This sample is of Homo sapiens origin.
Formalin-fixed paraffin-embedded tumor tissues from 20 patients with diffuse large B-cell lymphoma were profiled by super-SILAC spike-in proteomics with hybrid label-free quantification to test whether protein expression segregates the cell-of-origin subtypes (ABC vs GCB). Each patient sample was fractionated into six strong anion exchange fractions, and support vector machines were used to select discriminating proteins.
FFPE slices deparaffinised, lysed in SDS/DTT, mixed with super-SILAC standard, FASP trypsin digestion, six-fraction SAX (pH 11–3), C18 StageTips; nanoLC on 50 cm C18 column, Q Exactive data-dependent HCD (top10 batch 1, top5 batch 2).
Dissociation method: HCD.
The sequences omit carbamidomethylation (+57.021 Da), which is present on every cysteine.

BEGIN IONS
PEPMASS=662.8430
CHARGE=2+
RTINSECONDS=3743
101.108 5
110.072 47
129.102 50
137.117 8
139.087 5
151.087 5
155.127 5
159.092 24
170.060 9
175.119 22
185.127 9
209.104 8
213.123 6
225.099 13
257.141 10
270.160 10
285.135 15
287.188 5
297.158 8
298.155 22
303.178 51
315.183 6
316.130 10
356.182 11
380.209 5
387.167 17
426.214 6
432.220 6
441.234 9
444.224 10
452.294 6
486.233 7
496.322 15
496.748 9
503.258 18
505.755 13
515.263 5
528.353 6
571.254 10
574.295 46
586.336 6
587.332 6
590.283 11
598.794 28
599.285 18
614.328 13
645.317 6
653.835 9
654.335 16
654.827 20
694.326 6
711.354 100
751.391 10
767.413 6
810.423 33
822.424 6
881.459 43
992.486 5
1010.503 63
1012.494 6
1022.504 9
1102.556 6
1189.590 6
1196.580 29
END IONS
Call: KWEAVHAAEQR [99%]
Chemical formula: C58H89N19O17
Calculated monoisotopic mass: 1323.6684 Da
Error: +2.3 ppm
Intensity explained: 73%
Cleavages seen: 10 of 10
Measured neutral mass: 1323.671 Da
Order not shown by the fragments: none
Annotation:
a1+	101.108
immonium H	110.072
immonium W	159.092
y1+	175.119
internal HA	209.104
a2+	287.188
b2-NH3+	298.155
y2+	303.178
b2+	315.183
internal WE	316.130
y6++	356.182
internal WEA	387.167
b3-H2O+	426.214
y3+	432.220
y8++	441.234
b3+	444.224
y4-NH3+	486.233
y9-H2O++	496.748
y4+	503.258
y9++	505.755
b4+	515.263
y5+	574.295
a5+	586.336
y10-NH3++	590.283
y10++	598.794
b5+	614.328
parent-H2O++	653.835
parent-NH3++	654.335
y6-NH3+	694.326
y6+	711.354
b6+	751.391
y7+	810.423
b7+	822.424
y8+	881.459
y9-H2O+	992.486
y9+	1010.503
b9+	1022.504
y10+	1196.580